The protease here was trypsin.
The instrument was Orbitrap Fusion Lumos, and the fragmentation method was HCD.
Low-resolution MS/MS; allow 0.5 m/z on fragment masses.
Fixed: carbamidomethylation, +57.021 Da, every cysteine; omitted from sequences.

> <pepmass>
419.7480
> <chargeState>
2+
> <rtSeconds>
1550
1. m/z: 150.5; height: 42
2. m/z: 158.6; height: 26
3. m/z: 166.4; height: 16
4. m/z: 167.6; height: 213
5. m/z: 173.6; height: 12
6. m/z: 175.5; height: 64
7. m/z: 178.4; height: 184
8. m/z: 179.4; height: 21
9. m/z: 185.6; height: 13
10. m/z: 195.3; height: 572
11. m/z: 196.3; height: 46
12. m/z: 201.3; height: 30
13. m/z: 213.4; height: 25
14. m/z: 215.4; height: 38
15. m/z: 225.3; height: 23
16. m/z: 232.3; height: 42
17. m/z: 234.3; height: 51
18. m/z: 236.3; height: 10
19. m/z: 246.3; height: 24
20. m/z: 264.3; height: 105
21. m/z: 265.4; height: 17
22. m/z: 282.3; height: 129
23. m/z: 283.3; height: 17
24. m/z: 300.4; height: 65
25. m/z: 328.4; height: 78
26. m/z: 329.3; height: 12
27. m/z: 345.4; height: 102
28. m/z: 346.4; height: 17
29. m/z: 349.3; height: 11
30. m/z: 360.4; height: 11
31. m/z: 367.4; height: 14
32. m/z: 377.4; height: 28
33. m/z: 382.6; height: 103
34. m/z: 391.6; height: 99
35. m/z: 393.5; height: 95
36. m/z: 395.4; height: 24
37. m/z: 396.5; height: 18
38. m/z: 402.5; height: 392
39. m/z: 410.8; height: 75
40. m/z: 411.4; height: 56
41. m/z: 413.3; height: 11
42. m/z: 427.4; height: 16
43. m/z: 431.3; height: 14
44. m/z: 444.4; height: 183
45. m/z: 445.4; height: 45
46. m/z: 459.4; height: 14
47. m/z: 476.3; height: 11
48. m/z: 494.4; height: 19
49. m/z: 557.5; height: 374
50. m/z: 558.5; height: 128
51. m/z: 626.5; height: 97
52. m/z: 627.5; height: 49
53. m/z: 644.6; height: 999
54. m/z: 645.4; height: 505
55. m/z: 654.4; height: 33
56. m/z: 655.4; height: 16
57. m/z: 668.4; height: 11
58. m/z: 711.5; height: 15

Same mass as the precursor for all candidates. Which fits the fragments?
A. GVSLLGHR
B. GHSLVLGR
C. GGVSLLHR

Option B. The counts of b and y ions that match are 2 for A, 11 for B and 2 for C.

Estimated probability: 0.99
Identified fragments: 644.6 y6+, 195.3 b2+, 645.4 y6+ M+1, 557.5 y5+, 444.4 y4+, 282.3 b3+, 558.5 y5+ M+1, 264.3 b3-H2O+, 382.6 y7-H2O++, 345.4 y3+, 391.6 y7++, 626.5 y6-H2O+, 328.4 y3-NH3+, 445.4 y4+ M+1, 232.3 y2+, 377.4 b4-H2O+, 395.4 b4+